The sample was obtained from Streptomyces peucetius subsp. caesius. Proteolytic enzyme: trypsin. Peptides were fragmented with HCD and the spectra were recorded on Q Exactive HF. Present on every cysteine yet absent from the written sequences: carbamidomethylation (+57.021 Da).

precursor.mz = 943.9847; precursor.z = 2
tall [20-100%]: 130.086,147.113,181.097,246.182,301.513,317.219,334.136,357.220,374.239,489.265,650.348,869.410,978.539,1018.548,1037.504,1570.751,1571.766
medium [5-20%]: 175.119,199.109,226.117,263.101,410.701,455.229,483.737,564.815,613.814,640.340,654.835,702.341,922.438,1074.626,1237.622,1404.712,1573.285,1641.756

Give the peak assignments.
147.113 (y1 +K); 246.182 (y2 +V); 317.219 (y3 +A); 650.348 (y6 +AFD); 1018.548 (y10); 357.220 (b3 +TVR); 640.340 (b6 +GPE); 869.410 (b9 +GGD); 483.737 (b10^2 +P); 1037.504 (b11 +A); 1237.622 (b13 +SI); 654.835 (b14^2 +A); 1570.751 (b16 +FD); 130.086 (y1-NH3); 263.101 (internal-FD); 1571.766 (b16 M+1)

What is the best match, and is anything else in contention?
TVRGPEGGDPASIAFDAVK, very strong

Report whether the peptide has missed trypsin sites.
Yes, 1: after R3.